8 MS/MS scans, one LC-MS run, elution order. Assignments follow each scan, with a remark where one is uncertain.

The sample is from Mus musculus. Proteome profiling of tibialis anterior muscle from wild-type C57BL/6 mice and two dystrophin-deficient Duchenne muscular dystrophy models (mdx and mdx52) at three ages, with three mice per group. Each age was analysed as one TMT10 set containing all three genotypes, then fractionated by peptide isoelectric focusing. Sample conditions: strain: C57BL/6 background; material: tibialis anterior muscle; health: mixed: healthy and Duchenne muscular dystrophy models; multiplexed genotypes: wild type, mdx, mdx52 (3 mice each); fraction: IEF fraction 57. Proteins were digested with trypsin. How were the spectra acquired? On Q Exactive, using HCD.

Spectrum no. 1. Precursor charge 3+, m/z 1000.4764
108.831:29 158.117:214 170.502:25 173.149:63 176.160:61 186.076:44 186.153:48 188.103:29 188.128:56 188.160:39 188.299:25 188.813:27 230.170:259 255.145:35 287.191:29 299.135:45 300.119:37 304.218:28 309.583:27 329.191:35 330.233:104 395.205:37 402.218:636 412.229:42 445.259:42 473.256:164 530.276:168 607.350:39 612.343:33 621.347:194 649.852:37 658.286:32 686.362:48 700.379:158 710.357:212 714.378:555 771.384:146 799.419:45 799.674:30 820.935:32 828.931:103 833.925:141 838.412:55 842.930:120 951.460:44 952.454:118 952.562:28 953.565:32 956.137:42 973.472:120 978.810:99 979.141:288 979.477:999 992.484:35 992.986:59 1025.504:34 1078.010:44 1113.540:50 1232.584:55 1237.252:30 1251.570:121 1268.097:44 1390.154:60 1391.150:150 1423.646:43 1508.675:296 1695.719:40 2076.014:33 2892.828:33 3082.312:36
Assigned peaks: 402.218 (b_2), 714.378 (b_11^2), 1508.675 (y_16-CH4SO), 979.141 (parent-CH4SO^3), 230.170 (whole tag), 710.357 (y_7-CH4SO), 621.347 (b_9^2), 530.276 (b_4), 473.256 (b_3), 771.384 (b_7), 833.925 (b_14-H2O^2), 1251.570 (y_13-CH4SO), 842.930 (b_14^2), 952.454 (y_10-CH4SO), 992.986 (b_17^2 M+1), 838.412 (y_9-CH4SO), 1113.540 (b_20^2), 799.419 (b_13^2), 299.135 (int P[Oxidation]GQ), 1078.010 (b_19^2), 412.229 (y_4-CH4SO), 445.259 (a_3), 649.852 (b_10^2), 300.119 (int GEP[Oxidation]), 329.191 (y_3), 255.145 (y_2-NH3), 992.484 (b_17^2), 612.343 (b_9-H2O^2), 658.286 (y_13^2), 287.191 (b_1)
Possible sequences:
1. [TMT6plex]-GDAGP[Oxidation]AGP[Oxidation]K[TMT6plex]GEP[Oxidation]GSP[Oxidation]GENGAP[Oxidation]GQM[Oxidation]GPR, 70%

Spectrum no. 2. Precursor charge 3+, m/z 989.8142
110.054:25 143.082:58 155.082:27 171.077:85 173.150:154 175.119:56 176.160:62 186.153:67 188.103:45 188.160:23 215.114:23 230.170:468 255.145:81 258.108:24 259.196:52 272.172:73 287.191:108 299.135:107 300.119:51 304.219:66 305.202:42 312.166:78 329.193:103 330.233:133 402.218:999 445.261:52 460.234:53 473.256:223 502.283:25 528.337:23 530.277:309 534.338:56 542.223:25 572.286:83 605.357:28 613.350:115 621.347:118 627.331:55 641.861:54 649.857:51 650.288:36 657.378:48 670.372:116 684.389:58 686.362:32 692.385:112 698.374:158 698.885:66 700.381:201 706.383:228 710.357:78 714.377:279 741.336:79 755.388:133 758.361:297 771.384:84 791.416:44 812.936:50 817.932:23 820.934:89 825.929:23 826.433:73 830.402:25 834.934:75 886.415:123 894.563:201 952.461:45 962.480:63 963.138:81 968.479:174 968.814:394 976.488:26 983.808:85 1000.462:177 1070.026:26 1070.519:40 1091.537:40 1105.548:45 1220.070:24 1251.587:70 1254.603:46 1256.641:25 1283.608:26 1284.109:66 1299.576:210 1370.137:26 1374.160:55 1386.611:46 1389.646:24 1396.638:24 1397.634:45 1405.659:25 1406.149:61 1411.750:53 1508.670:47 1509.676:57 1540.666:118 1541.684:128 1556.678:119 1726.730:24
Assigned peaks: 402.218 (b_2), 230.170 (whole tag), 530.277 (b_4), 758.361 (y_7), 706.383 (b_11^2), 473.256 (b_3), 1299.576 (y_13), 1000.462 (y_10), 755.388 (b_7), 886.415 (y_9), 1556.678 (y_16), 613.350 (b_9^2), 287.191 (b_1), 299.135 (int P[Oxidation]GQ), 329.193 (y_3), 983.808 (parent-H2O^3), 171.077 (int GP[Oxidation]), 255.145 (y_2-NH3), 741.336 (y_7-NH3), 312.166 (y_3-NH3), 834.934 (b_14^2), 272.172 (y_2), 1284.109 (y_25^2 M+1), 143.082 (int GP[Oxidation]-CO), 175.119 (y_1), 627.331 (b_5), 641.861 (b_10^2), 1411.750 (b_11), 460.234 (y_4), 259.196 (a_1), 445.261 (a_3), 300.119 (int GEP[Oxidation]), 657.378 (int P[Oxidation]K[TMT6plex]GE), 1254.603 (b_23^2), 1386.611 (y_14), 1105.548 (b_20^2), 791.416 (b_13^2), 1070.519 (b_19^2 M+1), 650.288 (y_13^2), 155.082 (int GP), 1070.026 (b_19^2), 1283.608 (y_25^2), 542.223 (int P[Oxidation]GENGA), 502.283 (a_4), 258.108 (int P[Oxidation]GS), 528.337 (int GP[Oxidation]K[TMT6plex]), 825.929 (b_14-H2O^2)
Possible sequences:
1. [TMT6plex]-GDAGPAGP[Oxidation]K[TMT6plex]GEP[Oxidation]GSP[Oxidation]GENGAP[Oxidation]GQMGPR, 75%

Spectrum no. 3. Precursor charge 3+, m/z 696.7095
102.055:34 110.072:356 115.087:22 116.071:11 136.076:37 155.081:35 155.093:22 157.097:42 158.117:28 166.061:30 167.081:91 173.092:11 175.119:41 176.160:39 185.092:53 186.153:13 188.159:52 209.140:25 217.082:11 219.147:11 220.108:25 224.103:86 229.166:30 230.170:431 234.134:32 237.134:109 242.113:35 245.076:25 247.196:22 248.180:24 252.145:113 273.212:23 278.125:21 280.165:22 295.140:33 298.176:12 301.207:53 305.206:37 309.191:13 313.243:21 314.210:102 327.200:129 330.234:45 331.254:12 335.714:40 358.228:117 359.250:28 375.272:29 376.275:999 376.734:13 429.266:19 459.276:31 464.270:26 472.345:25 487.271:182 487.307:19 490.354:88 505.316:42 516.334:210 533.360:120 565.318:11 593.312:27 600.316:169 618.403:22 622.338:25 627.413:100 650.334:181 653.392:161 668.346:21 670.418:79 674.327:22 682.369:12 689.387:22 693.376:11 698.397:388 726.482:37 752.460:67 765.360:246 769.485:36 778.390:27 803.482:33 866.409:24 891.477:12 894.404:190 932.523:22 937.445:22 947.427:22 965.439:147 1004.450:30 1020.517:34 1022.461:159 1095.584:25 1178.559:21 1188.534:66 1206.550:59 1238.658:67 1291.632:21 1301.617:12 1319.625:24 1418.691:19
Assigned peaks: 376.275 (y_1), 230.170 (whole tag), 110.072 (imm(H)), 765.360 (b_4), 516.334 (y_2-NH3), 894.404 (b_5), 487.271 (b_2), 650.334 (b_3), 653.392 (y_3-NH3), 1022.461 (b_7), 965.439 (b_6), 327.200 (y_3-NH3^2), 533.360 (y_2), 358.228 (b_1), 237.134 (int VH), 167.081 (int PS-H2O), 224.103 (int GPS-H2O), 670.418 (y_3), 752.460 (y_4-NH3), 1188.534 (b_9-H2O), 1206.550 (b_9), 185.092 (int PS), 330.234 (a_1), 157.097 (int PS-CO), 335.714 (y_3^2), 136.076 (imm(Y)), 769.485 (y_4), 155.081 (int GP), 242.113 (int GPS), 102.055 (imm(E)), 459.276 (a_2), 1004.450 (b_7-H2O), 359.250 (y_1-NH3), 778.390 (b_12^2), 209.140 (int VH-CO), 622.338 (a_3), 245.076 (int DE), 866.409 (a_5), 1319.625 (b_10), 947.427 (b_6-H2O), 937.445 (a_6), 280.165 (int PSI-H2O), 1291.632 (a_10), 1418.691 (b_11), 376.734 (y_4-NH3^2), 1301.617 (b_10-H2O), 298.176 (int PSI), 217.082 (int DE-CO)
Possible sequences:
1. [TMT6plex]-QEYDEAGPSIVHR[Deamidated]K[TMT6plex], 90%
Calculated mass: 2087.1053 Da

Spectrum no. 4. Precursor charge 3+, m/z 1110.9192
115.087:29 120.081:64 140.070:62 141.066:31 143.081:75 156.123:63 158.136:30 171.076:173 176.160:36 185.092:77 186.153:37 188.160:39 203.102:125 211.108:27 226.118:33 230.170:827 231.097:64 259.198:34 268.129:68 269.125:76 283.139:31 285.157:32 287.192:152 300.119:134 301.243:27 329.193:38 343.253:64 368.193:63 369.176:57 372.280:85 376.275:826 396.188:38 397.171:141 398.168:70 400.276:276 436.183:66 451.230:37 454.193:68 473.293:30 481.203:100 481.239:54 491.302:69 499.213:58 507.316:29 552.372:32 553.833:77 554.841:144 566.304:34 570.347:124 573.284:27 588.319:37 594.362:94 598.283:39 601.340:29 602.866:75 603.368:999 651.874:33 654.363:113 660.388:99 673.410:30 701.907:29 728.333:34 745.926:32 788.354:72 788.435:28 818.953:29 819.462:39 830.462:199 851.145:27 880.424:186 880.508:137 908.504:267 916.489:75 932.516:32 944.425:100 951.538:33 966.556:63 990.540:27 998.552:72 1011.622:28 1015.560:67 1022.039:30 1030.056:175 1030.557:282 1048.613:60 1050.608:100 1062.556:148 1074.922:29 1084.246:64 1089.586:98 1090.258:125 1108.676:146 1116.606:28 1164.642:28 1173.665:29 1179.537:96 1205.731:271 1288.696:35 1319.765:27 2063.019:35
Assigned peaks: 603.368 (y_6^2), 230.170 (whole tag), 376.275 (y_1), 1205.731 (y_6), 830.462 (int PPK[TMT6plex]YD), 1108.676 (y_5), 554.841 (y_5^2), 203.102 (a_2), 654.363 (y_3), 660.388 (y_7^2), 1089.586 (parent-CH4SO^3), 594.362 (y_6-H2O^2), 398.168 (b_5-H2O), 491.302 (y_2), 231.097 (b_2), 120.081 (imm(F)), 499.213 (b_6-H2O), 598.283 (b_7-H2O), 588.319 (int K[TMT6plex]DD), 1288.696 (b_11), 651.874 (y_7-NH3^2), 552.372 (int PPK[TMT6plex]), 673.410 (int TVK[TMT6plex]D), 1022.039 (y_13^2), 473.293 (y_2-H2O), 1173.665 (b_10), 1011.622 (y_4), 1319.765 (y_7)
Possible sequences:
1. TEGGATVTVK[TMT6plex]DDQVFSM[Oxidation]NPPK[TMT6plex]YDK[TMT6plex], 90%
Calculated mass: 3329.7422 Da

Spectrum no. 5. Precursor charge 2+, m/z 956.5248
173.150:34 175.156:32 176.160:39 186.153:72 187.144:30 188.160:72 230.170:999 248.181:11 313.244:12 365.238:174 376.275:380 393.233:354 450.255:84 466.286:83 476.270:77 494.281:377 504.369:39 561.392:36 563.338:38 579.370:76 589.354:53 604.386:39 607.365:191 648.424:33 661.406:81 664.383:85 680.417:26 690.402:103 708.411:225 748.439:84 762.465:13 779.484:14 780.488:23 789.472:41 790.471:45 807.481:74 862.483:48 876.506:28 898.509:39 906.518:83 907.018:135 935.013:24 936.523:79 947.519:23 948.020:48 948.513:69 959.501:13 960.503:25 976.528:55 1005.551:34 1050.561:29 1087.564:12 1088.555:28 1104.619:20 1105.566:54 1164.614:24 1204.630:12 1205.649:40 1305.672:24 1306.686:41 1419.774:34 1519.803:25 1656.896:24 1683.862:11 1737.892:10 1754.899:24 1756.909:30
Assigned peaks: 230.170 (whole tag), 376.275 (y_1), 494.281 (b_2), 393.233 (b_1), 708.411 (b_4), 607.365 (b_3), 365.238 (a_1), 690.402 (b_4-H2O), 748.439 (y_4), 466.286 (a_2), 661.406 (y_3), 936.523 (b_6), 476.270 (b_2-H2O), 579.370 (a_3), 807.481 (b_5), 948.513 (parent-H2O^2 M+2), 976.528 (y_6), 1105.566 (y_7), 589.354 (b_3-H2O), 862.483 (y_5), 948.020 (parent-H2O^2 M+1), 789.472 (b_5-H2O), 604.386 (y_2), 1050.561 (b_7), 680.417 (a_4), 1519.803 (y_11), 1164.614 (b_8), 1305.672 (y_9), 947.519 (parent-H2O^2), 779.484 (a_5), 959.501 (y_6-NH3), 1087.564 (y_7-H2O), 1204.630 (y_8)
Possible sequences:
1. [TMT6plex]-YTLTVENNSGK[Succinyl]K[TMT6plex], 90%
Calculated mass: 1911.0355 Da

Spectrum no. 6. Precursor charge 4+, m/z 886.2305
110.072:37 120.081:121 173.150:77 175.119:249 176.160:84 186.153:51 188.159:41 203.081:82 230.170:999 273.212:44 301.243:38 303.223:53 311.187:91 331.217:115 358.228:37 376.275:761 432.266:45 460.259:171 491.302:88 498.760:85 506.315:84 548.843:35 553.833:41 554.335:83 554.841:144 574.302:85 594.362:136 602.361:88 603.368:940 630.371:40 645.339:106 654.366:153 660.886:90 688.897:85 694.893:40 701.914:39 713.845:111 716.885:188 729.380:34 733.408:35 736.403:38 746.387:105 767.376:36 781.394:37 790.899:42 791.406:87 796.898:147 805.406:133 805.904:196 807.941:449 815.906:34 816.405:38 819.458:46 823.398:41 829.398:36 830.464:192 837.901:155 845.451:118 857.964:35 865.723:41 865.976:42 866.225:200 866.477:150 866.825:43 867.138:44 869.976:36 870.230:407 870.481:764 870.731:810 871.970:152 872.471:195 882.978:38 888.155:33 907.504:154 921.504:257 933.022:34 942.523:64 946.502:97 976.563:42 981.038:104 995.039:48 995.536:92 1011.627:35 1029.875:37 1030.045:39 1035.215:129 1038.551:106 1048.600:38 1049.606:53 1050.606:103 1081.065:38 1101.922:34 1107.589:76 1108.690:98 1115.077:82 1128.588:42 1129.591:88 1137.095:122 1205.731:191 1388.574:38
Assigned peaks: 230.170 (whole tag), 603.368 (y_6^2), 870.731 (parent-CH4SO^4 M+2), 870.481 (parent-CH4SO^4 M+1), 376.275 (y_1), 807.941 (b_12^2), 870.230 (parent-CH4SO^4), 921.504 (b_14^2), 872.471 (b_13^2 M+1), 830.464 (int PPK[TMT6plex]YD), 1205.731 (y_6), 460.259 (b_2), 654.366 (y_3), 871.970 (b_13^2), 554.841 (y_5^2), 594.362 (y_6-H2O^2), 120.081 (imm(F)), 845.451 (b_7), 331.217 (b_1), 1038.551 (b_16^2), 645.339 (b_5), 746.387 (b_6), 946.502 (b_8), 995.536 (b_15^2 M+1), 491.302 (y_2), 574.302 (b_4), 506.315 (y_4^2), 303.223 (a_1), 995.039 (b_15^2), 432.266 (a_2), 701.914 (b_10^2), 1030.045 (b_16-NH3^2), 733.408 (int PK[TMT6plex]YD), 1011.627 (y_4)
Possible sequences:
1. [TMT6plex]-TEGGATVTVK[TMT6plex]DD[Dehydrated]QVFSM[Oxidation]NPPK[TMT6plex]YDK[TMT6plex], 45%
2. [TMT6plex]-TEGGATVTVK[TMT6plex]D[Dehydrated]DQVFSM[Oxidation]NPPK[TMT6plex]YDK[TMT6plex], 40%
These differ only in where the modification sits.

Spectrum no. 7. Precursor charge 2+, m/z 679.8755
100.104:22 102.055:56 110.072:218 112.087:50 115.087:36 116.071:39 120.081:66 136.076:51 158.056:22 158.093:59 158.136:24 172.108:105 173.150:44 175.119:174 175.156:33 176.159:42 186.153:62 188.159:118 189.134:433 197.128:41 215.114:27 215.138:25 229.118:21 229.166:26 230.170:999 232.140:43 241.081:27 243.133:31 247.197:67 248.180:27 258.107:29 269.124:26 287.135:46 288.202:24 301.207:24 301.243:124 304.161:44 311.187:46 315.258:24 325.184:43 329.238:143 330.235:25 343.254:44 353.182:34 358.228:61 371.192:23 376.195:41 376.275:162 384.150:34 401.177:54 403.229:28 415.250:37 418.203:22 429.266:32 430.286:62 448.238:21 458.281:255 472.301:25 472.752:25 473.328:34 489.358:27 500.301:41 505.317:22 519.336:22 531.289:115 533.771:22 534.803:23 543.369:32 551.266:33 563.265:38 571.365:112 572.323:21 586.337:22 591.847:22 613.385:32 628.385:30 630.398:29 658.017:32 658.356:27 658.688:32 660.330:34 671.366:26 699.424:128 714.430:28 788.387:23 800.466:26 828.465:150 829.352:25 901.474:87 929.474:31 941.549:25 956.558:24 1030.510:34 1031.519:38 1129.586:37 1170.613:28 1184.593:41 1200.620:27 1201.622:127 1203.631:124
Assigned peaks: 230.170 (whole tag), 458.281 (b_2), 175.119 (y_1), 828.465 (b_5), 329.238 (b_1), 699.424 (b_4), 301.243 (a_1), 531.289 (y_4), 571.365 (b_3), 901.474 (y_7), 430.286 (a_2), 158.093 (y_1-NH3), 102.055 (imm(E)), 401.177 (y_3-NH3), 112.087 (imm(R-NH3)), 287.135 (y_2-NH3), 304.161 (y_2), 1031.519 (y_8 M+1), 1030.510 (y_8), 660.330 (y_5), 353.182 (int ELQ-H2O), 543.369 (a_3), 800.466 (a_5), 671.366 (parent-NH3^2), 941.549 (b_6), 371.192 (int ELQ), 788.387 (y_6), 418.203 (y_3)
Possible sequences:
1. [TMT6plex]-VELQELND[Methyl]R, 50%
2. [TMT6plex]-VELQELNDR[Methyl], 35%
These differ only in where the modification sits.

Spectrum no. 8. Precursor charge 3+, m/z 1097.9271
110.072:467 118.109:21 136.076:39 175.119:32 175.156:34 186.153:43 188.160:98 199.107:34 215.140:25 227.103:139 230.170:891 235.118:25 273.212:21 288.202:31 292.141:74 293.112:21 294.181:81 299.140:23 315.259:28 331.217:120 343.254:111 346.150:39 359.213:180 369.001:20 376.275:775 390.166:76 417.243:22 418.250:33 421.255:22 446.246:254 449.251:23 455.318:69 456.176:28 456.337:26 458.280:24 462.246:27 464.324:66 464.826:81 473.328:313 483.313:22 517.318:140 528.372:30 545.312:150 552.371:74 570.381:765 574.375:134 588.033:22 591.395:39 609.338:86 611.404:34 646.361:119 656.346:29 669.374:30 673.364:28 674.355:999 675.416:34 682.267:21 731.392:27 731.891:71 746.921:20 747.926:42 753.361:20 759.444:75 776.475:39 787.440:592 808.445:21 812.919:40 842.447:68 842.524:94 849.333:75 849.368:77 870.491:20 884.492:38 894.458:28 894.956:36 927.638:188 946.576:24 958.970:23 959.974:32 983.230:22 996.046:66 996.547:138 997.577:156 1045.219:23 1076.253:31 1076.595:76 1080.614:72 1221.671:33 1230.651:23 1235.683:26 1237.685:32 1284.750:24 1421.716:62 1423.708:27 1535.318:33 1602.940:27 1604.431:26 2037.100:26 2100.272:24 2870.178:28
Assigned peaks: 674.355 (b_4), 230.170 (whole tag), 376.275 (y_1), 570.381 (y_3), 787.440 (b_5), 110.072 (imm(H)), 473.328 (y_2), 446.246 (b_2), 927.638 (y_4), 359.213 (b_1), 997.577 (b_7), 545.312 (b_3), 517.318 (a_3), 227.103 (int PE), 331.217 (a_1), 646.361 (a_4), 609.338 (b_9-H2O^2), 464.826 (y_4^2 M+1), 390.166 (int PEY), 759.444 (a_5), 552.371 (y_3-H2O), 1080.614 (b_8-H2O), 731.891 (b_11^2 M+1), 455.318 (y_2-H2O), 464.324 (y_4^2), 812.919 (b_12^2), 136.076 (imm(Y)), 884.492 (b_6), 894.956 (b_13^2 M+1), 199.107 (int PE-CO), 418.250 (a_2), 528.372 (int GIK[TMT6plex]), 656.346 (b_4-H2O), 456.176 (int EYY), 894.458 (b_13^2), 731.392 (b_11^2), 1235.683 (b_9), 235.118 (int HP), 215.140 (int LT), 958.970 (b_14^2), 449.251 (int PLTH), 293.112 (int EY), 682.267 (int PEYYE)
Possible sequences:
1. [TMT6plex]-ESVELPLTHPEYYEEM[Oxidation]GIK[TMT6plex]PPK[TMT6plex] with an M+2 precursor, 99%
Calculated mass: 3288.7561 Da